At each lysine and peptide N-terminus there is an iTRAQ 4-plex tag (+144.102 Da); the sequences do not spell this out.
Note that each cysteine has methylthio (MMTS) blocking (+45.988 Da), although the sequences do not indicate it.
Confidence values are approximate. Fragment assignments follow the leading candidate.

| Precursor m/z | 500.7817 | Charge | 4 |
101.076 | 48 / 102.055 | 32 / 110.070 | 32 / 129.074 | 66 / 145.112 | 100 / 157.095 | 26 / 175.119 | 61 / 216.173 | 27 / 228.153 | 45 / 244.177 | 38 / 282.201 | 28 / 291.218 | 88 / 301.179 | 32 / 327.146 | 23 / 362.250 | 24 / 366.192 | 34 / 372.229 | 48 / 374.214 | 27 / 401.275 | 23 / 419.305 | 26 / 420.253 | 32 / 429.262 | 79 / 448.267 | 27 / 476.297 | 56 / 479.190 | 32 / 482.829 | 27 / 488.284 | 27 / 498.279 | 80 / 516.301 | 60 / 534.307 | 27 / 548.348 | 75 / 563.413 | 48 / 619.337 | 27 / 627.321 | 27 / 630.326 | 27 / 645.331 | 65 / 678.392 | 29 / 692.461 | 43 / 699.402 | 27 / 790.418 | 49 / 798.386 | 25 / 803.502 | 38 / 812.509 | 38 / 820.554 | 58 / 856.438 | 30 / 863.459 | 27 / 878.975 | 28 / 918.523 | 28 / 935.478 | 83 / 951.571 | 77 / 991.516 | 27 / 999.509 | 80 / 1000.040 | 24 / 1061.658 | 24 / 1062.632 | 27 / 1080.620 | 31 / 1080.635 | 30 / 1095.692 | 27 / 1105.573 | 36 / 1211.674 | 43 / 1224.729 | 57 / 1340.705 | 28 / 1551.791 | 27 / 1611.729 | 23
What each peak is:
- imm(E), 102.055
- b1+, 244.177
- y1+, 291.218
- b3+, 372.229
- b4+, 429.262
- y4++, 482.829
- b5-H2O+, 498.279
- y5++, 548.348
- y2+, 563.413
- b6-H2O+, 627.321
- b6+, 645.331
- y7++, 678.392
- y3+, 692.461
- y12++, 878.975
- y5+, 1095.692
- y6+, 1224.729
Possible sequences:
1) VGAGSEMEMKEKK 99%
Molecular formula: C74[13C]12H150N20[15N]4O25S2 | Error: +2.4 ppm | Intensity explained: 30% | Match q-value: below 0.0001 | Source protein: Chaperonin GroEL (groEL, B5EN19) | Protein positions: 381-393 | Protein's organism: Acidithiobacillus ferrooxidans | Order not shown by the fragments: G2-A3, S5-E6

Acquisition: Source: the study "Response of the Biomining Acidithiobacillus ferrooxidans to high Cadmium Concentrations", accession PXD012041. The sample was prepared from Acidithiobacillus ferrooxidans ATCC 53993. Recorded for this sample: strain: ATCC 53993; material: cells; itraq mix: control (114), adapted to 100 mM CdSO4 (115), 60 min shock in 75 mM CdSO4 (116). The proteins underwent trypsin digestion. Run on TripleTOF 5600.